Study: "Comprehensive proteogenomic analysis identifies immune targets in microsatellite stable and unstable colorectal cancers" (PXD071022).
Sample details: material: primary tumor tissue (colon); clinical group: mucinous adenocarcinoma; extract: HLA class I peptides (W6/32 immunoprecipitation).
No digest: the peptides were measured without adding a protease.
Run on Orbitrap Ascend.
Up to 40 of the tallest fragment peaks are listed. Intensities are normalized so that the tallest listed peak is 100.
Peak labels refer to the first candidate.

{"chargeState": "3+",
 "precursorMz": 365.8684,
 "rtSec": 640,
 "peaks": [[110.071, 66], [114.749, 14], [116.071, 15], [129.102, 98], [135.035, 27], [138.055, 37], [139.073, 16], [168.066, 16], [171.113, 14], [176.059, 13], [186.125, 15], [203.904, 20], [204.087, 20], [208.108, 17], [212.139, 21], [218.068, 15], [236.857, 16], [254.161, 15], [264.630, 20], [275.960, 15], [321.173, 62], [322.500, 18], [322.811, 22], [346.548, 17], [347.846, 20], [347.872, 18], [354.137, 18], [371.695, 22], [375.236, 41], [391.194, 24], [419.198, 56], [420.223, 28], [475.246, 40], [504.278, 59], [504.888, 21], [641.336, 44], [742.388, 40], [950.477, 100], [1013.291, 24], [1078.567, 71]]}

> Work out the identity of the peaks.
375.24 = y_3 | 504.28 = y_4 | 641.34 = y_5 | 321.17 = y_5++ | 742.39 = y_6 | 371.70 = y_6++ | 420.22 = y_7++ | 950.48 = y_8-NH3 | 475.25 = y_8-H2O++ | 110.07 = imm. H

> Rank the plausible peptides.
KQPTHESRI
Chance of being right: 0.99

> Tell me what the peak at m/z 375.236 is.
The signal at m/z 375.236 is annotated y_3: the last 3 residues (SRI), charge 1+.